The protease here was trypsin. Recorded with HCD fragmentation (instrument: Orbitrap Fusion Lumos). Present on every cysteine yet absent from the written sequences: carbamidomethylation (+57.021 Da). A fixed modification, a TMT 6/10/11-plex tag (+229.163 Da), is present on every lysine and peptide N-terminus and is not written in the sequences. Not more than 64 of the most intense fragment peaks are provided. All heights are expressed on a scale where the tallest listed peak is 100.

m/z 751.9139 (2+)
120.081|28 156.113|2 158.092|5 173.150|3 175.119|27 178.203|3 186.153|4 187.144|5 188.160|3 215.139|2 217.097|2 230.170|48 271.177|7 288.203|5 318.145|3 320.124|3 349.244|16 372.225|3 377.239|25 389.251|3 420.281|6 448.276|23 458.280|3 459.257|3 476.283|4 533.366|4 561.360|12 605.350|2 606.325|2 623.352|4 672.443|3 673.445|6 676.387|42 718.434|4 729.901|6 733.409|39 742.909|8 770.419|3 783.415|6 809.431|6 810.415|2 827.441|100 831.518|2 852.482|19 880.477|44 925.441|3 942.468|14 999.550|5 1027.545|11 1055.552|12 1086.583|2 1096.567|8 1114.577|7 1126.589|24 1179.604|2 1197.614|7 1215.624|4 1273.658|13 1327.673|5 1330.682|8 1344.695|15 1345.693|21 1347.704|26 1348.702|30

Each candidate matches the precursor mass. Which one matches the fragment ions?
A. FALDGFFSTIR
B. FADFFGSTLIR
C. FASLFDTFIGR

Pick A, FALDGFFSTIR. Looking at matched b and y ions, we get 19 for A, 7 for B and 5 for C.

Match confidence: 0.99
Peak assignments: 175.119 (y(1) +R), 288.203 (y(2) +I), 389.251 (y(3) +T), 476.283 (y(4) +S), 623.352 (y(5) +F), 770.419 (y(6) +F), 827.441 (y(7) +G), 942.468 (y(8) +D), 1055.552 (y(9) +L), 1126.589 (y(10) +A), 377.239 (b(1) +F), 448.276 (b(2) +A), 561.360 (b(3) +L), 676.387 (b(4) +D), 733.409 (b(5) +G), 880.477 (b(6) +F), 1027.545 (b(7) +F), 1114.577 (b(8) +S), 1215.624 (b(9) +T), 158.092 (y(1)-NH3), 271.177 (y(2)-NH3), 372.225 (y(3)-NH3), 459.257 (y(4)-NH3), 606.325 (y(5)-NH3), 809.431 (y(7)-H2O), 810.415 (y(7)-NH3), 925.441 (y(8)-NH3), 1096.567 (b(8)-H2O), 1197.614 (b(9)-H2O), 349.244 (a(1)), 420.281 (a(2)), 533.366 (a(3)), 852.482 (a(6)), 999.550 (a(7)), 1086.583 (a(8)), 742.909 (parent-H2O++), 187.144 (int TI-CO), 215.139 (int TI), 320.124 (int DGF), 120.081 (imm(F)), 230.170 (cleaved tag)
Likely interfering peptide: LDFLIPLSK (2+, m/z 752.48): 458.280 (b(2)), 605.350 (b(3)), 673.445 (y(4)), 718.434 (b(4)), 831.518 (b(5))